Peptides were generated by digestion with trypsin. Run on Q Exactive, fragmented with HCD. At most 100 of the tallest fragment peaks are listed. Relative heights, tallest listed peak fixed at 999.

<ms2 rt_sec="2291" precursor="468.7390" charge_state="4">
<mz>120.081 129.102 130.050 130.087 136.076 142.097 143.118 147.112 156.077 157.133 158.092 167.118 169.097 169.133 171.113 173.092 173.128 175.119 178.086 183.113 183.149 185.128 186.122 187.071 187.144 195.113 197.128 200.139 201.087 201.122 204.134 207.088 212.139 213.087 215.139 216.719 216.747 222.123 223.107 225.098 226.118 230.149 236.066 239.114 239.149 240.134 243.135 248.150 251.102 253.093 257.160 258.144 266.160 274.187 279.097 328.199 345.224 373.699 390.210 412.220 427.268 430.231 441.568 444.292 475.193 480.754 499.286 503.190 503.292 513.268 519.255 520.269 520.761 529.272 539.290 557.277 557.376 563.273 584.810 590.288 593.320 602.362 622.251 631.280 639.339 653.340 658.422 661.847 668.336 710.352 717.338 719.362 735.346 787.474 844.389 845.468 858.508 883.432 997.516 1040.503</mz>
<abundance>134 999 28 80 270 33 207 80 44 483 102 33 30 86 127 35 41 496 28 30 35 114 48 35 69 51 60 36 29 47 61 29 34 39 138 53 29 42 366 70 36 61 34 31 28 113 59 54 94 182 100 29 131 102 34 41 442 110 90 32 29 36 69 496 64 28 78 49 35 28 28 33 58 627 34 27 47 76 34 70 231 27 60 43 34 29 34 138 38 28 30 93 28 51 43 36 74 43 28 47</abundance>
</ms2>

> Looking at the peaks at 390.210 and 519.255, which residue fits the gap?
Observed difference: 129.045. Matching residue: glutamate (E). Residue mass: 129.043.

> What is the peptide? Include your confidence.
ALSYDHKPVDRAESQR [99%]

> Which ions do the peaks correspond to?
175.119 (y1); 390.210 (y3); 519.255 (y4); 590.288 (y5); 373.699 (y6^2+); 529.272 (y9^2+); 593.320 (y10^2+); 661.847 (y11^2+); 441.568 (y11^3+); 719.362 (y12^2+); 563.273 (y14^3+); 185.128 (b2); 158.092 (y1-17); 844.389 (y7-17); 1040.503 (y9-17); 520.269 (y9-18^2+); 520.761 (y9-17^2+); 584.810 (y10-17^2+); 653.340 (y11-17^2+); 710.352 (y12-18^2+); 167.118 (b2-18); 157.133 (a2); 503.190 (internal SYDH); 539.290 (internal PVDRA); 668.336 (internal PVDRAE); 136.076 (imm Y)
Looks chimeric with: LEKQVGETKAETIVAVR, 4+, precursor 468.52. Ions: 243.135 (b2); 274.187 (y2); 345.224 (y3); 444.292 (y4); 499.286 (b4); 557.376 (y5); 658.422 (y6); 858.508 (y8)